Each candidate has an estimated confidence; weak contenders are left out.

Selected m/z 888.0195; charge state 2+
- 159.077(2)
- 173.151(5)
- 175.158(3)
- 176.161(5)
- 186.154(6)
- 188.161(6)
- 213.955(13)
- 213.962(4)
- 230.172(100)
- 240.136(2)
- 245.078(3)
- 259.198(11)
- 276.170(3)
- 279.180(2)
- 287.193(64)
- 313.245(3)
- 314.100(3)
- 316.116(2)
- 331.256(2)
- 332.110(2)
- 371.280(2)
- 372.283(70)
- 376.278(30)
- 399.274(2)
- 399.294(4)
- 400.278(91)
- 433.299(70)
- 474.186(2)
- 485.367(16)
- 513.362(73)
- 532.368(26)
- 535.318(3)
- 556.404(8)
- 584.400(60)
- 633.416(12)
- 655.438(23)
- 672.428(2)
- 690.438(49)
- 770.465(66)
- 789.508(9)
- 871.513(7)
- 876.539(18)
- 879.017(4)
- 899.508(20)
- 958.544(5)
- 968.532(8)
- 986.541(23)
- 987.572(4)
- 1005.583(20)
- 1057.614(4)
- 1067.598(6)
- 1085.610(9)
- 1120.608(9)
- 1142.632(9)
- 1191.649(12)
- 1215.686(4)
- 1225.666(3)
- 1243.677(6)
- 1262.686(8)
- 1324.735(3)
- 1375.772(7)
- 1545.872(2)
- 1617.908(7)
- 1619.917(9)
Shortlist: none found
Observed mass: 1774.024 Da

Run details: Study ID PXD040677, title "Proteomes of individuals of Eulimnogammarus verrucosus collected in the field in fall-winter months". The biological source of the sample is Eulimnogammarus verrucosus. Recorded for this sample: material: whole body; setting: lake littoral, field collected. For digestion, trypsin was used. Recorded on Q Exactive HF. Multiply charged fragments may be listed at their singly charged m/z, since the data were charge-deconvoluted.